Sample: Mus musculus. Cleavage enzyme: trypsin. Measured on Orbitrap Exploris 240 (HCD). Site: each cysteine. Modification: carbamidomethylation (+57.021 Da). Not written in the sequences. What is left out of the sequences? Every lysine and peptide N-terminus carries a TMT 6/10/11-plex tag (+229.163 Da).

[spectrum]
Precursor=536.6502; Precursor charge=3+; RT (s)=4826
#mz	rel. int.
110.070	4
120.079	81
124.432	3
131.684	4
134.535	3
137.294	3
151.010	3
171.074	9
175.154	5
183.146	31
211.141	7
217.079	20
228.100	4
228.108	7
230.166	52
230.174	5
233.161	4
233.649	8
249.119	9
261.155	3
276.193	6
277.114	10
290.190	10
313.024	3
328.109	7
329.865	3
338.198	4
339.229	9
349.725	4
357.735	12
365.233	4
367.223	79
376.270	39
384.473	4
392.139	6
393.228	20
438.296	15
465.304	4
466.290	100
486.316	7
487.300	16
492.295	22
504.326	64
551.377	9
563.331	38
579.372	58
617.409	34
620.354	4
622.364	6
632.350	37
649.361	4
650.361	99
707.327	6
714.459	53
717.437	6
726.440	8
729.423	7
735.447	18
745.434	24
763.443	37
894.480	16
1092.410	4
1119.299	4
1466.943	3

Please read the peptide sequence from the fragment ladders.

Precursor m/z 536.6502 at 3+ works out to 1606.929 Da neutral mass.

From the C-terminus, the y series, with water plus one proton (19.018) as its origin:
y1 376.270: +357.252 = K(+229.16)
y2 504.326: +128.056 = Q
y3 617.409: +113.083 = L/I
y4 714.459: +97.050 = P
From the final y ion to the whole peptide (MH+): 893.48 = a gap that this step does not resolve

Reading the b ions from the N-terminus, with a proton (1.007) as the start:
b1 393.228: +392.221 = Y with the terminal +229.16
b2 492.295: +99.067 = V
b3 563.331: +71.036 = A
b4 650.361: +87.030 = S
b5 763.443: +113.082 = L/I
b6 894.480: +131.037 = M

YVASLMPLQK, calculated mass 1606.952 Da, is the peptide that was matched. Note that the steps do not separate L from I.

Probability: 0.99
Peak annotations: int. PL-CO = 183.146, int. PL = 211.141, intact tag = 230.166, y4++ = 357.735, a1+ = 365.233, y1+ = 376.270, b1+ = 393.228, y2-H2O+ = 486.316, y2-NH3+ = 487.300, b2+ = 492.295, y2+ = 504.326, b3+ = 563.331, y3+ = 617.409, a4+ = 622.364, b4-H2O+ = 632.350, b4+ = 650.361, y4+ = 714.459, a5+ = 735.447, b5-H2O+ = 745.434, b5+ = 763.443, b6+ = 894.480